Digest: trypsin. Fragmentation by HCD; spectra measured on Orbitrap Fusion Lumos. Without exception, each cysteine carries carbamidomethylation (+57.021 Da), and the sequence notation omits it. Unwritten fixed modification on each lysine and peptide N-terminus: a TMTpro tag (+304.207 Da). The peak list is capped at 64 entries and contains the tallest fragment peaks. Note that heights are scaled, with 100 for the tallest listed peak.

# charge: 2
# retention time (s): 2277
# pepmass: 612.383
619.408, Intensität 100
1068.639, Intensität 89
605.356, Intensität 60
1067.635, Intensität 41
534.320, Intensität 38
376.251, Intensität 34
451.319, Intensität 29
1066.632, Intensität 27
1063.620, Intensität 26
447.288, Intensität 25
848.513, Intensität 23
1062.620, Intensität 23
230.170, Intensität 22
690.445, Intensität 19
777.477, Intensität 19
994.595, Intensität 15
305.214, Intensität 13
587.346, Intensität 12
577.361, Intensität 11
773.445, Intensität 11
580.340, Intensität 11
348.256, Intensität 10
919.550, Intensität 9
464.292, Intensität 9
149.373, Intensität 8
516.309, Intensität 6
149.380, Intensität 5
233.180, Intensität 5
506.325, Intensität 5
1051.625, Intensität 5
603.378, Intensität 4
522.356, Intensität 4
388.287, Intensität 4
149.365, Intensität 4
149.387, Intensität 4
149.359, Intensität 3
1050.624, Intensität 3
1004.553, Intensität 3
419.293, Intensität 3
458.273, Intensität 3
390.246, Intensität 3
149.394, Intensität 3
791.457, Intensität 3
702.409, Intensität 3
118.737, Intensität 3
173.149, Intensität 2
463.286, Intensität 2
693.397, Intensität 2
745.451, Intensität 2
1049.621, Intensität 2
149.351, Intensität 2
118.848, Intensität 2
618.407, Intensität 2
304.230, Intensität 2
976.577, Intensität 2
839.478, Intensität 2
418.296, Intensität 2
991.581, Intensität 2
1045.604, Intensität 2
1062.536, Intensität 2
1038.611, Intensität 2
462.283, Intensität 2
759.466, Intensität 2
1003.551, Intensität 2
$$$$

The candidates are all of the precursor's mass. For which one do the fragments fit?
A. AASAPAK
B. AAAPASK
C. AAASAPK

A, AASAPAK. Totals of matched b and y ions: 12 for A, 6 for B and 8 for C.

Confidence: 99%
Assignments: 451.319: y1, 522.356: y2, 619.408: y3, 690.445: y4, 777.477: y5, 848.513: y6, 376.251: b1, 447.288: b2, 534.320: b3, 605.356: b4, 702.409: b5, 773.445: b6, 759.466: y5-H2O, 516.309: b3-H2O, 587.346: b4-H2O, 348.256: a1, 419.293: a2, 506.325: a3, 577.361: a4, 745.451: a6, 603.378: parent-H2O++, 305.214: intact tag